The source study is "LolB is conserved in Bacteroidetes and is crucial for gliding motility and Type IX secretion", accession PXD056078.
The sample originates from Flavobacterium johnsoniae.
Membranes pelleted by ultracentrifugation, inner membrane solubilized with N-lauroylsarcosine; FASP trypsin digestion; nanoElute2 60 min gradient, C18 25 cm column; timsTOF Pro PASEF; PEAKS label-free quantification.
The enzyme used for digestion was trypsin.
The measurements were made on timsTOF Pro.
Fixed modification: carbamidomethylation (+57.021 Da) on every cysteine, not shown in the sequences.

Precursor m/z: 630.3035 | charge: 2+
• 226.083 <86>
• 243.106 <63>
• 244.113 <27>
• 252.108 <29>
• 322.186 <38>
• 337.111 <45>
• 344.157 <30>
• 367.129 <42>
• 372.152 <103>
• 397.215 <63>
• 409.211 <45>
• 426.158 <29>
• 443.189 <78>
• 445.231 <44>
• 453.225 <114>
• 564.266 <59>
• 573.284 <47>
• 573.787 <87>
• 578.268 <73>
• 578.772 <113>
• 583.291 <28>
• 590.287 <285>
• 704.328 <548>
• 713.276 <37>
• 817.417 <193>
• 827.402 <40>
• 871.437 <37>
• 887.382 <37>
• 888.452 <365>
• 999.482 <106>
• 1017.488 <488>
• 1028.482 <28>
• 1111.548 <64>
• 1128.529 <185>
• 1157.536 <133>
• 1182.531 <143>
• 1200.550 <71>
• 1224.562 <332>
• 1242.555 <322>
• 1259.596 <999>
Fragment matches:
- 322.186: y2 +FR
- 453.225: y3 +M
- 590.287: y4 +H
- 704.328: y5 +N
- 817.417: y6 +I
- 409.211: y6^2
- 888.452: y7 +A
- 1017.488: y8 +E
- 573.284: y9^2 +Q
- 243.106: b2 +NQ
- 372.152: b3 +E
- 443.189: b4 +A
- 871.437: y7-NH3
- 999.482: y8-H2O
- 1128.529: y9-NH3
- 564.266: y9-H2O^2
- 226.083: b2-NH3
- 426.158: b4-NH3
- 344.157: a3
- 1259.596: prec
- 252.108: internal-NH
Call: NQEAINHMFR [0.99]
Modified residues: none | Formula: C53H82N18O16S | Calculated mass: 1258.5877 Da | Precursor error: +3.8 ppm | Matched intensity: 69% | Bonds covered: 8 of 9 | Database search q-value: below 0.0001 | Source protein: Glutamyl-tRNA reductase 1 (hemA1, A5FLE3) | Residues: 97-106 | Organism: Flavobacterium johnsoniae | Precursor neutral mass: 1258.592 Da | Stretches of unproven order: F9-R10